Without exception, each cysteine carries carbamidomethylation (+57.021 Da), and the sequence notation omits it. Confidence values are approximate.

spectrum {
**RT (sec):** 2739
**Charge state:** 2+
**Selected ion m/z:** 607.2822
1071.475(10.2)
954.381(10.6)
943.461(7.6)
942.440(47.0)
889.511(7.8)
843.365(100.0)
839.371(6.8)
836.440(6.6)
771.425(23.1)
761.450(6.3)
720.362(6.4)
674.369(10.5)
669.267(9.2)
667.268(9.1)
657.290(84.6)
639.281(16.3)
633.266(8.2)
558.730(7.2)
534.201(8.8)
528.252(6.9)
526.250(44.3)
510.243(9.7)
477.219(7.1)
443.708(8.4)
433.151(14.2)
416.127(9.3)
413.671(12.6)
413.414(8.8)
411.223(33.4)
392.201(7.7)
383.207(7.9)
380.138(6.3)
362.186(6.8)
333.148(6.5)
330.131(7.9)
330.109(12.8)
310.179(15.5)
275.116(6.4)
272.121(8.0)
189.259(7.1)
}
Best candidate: AAEVWMDTYK
Probability correct: 0.99
Lower-ranked matches: none found
Mods: none | Molecular formula: C55H80N12O17S | Calculated mass: 1212.5485 Da | Precursor error: +1.1 ppm | Intensity explained: 62% | Observed mass: 1212.550 Da
Identified fragments: [(310.179, "y2"), (411.223, "y3"), (526.250, "y4"), (657.290, "y5"), (843.365, "y6"), (942.440, "y7"), (1071.475, "y8"), (272.121, "b3"), (639.281, "y5-H2O"), (413.671, "y6-NH3++"), (433.151, "internal-WMD"), (534.201, "internal-WMDT")]

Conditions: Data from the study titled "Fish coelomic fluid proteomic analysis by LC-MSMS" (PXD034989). The digest was prepared with trypsin. The experiment used timsTOF Pro as its mass spectrometer.